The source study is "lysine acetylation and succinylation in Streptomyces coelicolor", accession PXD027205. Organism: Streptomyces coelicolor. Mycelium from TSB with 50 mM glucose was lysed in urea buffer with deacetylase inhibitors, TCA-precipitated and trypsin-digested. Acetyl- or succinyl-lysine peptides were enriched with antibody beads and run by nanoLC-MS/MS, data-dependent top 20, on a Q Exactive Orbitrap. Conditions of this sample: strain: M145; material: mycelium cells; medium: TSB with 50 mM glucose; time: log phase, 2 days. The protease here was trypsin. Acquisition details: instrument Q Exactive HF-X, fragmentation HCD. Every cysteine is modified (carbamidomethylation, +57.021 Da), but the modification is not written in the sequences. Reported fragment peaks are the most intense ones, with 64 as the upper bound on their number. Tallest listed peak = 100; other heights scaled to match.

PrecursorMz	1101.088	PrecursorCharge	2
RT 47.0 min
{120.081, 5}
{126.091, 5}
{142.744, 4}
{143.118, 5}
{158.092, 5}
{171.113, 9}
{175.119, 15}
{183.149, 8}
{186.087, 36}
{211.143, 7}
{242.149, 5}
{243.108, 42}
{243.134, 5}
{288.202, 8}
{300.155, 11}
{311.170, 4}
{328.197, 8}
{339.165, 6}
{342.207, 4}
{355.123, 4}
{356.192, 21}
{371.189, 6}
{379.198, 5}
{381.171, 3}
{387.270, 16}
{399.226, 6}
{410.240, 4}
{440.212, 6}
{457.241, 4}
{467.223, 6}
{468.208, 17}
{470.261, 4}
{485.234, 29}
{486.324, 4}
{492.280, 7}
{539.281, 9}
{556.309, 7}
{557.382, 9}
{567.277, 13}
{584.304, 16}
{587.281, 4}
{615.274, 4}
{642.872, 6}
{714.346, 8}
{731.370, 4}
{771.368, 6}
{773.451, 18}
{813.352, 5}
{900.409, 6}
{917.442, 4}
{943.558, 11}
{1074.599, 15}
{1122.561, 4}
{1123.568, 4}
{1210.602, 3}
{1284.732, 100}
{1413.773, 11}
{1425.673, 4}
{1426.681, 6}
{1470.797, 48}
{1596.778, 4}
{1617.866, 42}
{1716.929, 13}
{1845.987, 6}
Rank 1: NAGLEVFGEPIMK[Acetyl]SEAVVIR - 0.99
Molecular formula: C98H161N25O30S
Calculated monoisotopic mass: 2200.1562 Da
Share of listed intensity explained: 87%
Bonds covered: 15 of 19
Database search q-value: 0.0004
Protein: ATP phosphoribosyltransferase (hisG, Q8CK28)
Measured neutral mass: 2200.161 Da
Stretches of unproven order: N1-A2, P10-I11, S14-E15, A16-V17
Ions assigned: y(11) (1284.732); y(13) (1470.797); y(14) (1617.866); b(3) (243.108); b(2) (186.087); b(5) (485.234); b(4) (356.192); y(7) (773.451); b(5)-NH3 (468.208); b(6) (584.304); y(3) (387.270); y(9) (1074.599); y(1) (175.119); b(6)-NH3 (567.277); y(15) (1716.929); int GLE (300.155); y(8) (943.558); y(12) (1413.773); y(5) (557.382); int GL (171.113); y(2) (288.202); a(4) (328.197); b(7)-NH3 (714.346); int PI-CO (183.149); a(6) (556.309); int PI (211.143); b(4)-NH3 (339.165); b(5)-H2O (467.223); b(9)-NH3 (900.409); y(16) (1845.987); y(11)²⁺ (642.872); b(8)-NH3 (771.368); int AGLE (371.189); int GLEV (399.226); int LE (243.134); a(2) (158.092); Imm-K(ac)-NH3 (126.091); int AGL (242.149); Imm-F (120.081); Imm-K(ac) (143.118); a(5) (457.241); b(9) (917.442); b(7) (731.370)